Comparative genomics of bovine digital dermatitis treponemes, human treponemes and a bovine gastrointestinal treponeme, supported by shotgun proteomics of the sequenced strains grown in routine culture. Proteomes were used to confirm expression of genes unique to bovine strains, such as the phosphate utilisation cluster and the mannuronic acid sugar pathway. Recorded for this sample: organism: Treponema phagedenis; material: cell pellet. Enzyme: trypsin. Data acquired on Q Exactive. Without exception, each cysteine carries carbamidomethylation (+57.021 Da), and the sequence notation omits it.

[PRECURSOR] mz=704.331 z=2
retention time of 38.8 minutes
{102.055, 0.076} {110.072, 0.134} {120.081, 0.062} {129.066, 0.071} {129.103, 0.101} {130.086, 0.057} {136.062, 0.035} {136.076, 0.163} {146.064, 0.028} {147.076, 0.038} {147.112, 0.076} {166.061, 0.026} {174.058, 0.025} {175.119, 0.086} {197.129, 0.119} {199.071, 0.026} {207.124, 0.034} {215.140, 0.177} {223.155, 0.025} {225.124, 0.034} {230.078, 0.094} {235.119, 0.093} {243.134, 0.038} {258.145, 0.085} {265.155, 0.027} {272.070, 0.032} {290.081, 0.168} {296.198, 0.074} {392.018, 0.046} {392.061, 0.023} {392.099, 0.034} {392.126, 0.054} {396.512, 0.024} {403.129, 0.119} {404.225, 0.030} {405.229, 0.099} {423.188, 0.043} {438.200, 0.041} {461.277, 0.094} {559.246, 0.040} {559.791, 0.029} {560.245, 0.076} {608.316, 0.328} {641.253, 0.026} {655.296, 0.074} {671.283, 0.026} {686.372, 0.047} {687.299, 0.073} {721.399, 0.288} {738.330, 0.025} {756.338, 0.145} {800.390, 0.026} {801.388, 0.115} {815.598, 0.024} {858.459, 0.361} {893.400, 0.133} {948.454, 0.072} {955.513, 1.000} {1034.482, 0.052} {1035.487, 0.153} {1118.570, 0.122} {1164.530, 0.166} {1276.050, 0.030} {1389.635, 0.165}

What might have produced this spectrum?
#1 ECYPHIFQSAR, high

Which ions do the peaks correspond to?
  175.119 y1
  608.316 y5
  721.399 y6
  858.459 y7
  955.513 y8
  1118.570 y9
  559.791 y9 2+
  290.081 b2
  272.070 b2-H2O
  102.055 a1
  207.124 PH-CO internal
  235.119 PH internal
  110.072 H immonium
  120.081 F immonium
  136.076 Y immonium

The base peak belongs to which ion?
The signal at m/z 955.513 is annotated y8: the last 8 residues (PHIFQSAR), charge 1+.

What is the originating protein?
Carbohydrate kinase, FGGY family protein (FUT82_04330, A0A0B7GVZ8, Treponema phagedenis), residues 112 to 122.

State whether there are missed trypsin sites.
No.

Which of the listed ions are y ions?
y1, y5, y6, y7, y8 and y9.